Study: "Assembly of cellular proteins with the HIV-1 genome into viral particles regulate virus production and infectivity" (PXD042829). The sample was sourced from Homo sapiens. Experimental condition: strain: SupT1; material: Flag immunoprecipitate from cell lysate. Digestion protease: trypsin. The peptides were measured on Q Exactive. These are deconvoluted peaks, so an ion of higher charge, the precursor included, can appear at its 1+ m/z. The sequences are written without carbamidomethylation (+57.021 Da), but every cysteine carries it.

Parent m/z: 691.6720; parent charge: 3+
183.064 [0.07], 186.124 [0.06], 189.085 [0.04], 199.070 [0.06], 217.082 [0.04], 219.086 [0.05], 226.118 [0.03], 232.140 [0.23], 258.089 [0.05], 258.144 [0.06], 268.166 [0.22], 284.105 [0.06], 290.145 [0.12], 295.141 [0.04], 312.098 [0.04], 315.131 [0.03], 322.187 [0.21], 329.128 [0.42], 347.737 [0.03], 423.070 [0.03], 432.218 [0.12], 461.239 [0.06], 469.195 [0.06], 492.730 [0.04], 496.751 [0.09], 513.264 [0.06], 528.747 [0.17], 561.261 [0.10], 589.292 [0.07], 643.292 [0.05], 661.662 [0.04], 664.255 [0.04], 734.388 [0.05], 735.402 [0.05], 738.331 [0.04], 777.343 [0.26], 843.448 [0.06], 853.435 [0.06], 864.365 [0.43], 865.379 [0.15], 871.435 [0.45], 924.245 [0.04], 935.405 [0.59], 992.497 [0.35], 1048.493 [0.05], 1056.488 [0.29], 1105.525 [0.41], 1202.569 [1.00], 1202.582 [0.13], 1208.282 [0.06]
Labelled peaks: 232.140 [y2], 432.218 [y4], 561.261 [y5], 777.343 [y7], 864.365 [y8], 935.405 [y9], 1048.493 [y10], 1105.525 [y11], 1202.569 [y12], 186.124 [b2], 734.388 [b8], 871.435 [b9], 513.264 [b11(2+)], 853.435 [b9-18], 843.448 [a9], 189.085 [int(SE-28)], 199.070 [int(SE-18)], 217.082 [int(SE)], 268.166 [int(PGL)]
Call: KGTGLGYGHPGLASSEEAEGR
Confidence: 0.99
Could also be: nothing close
Mods: none
Formula: C87H137N27O32
Calculated monoisotopic mass: 2071.9923 Da
Precursor error: +0.9 ppm
Matched intensity: 59%
Backbone bonds with an ion: 11 of 20
From protein: RNA-binding protein 6 (RBM6, P78332)
Location: 1066-1086
Taxon: Homo sapiens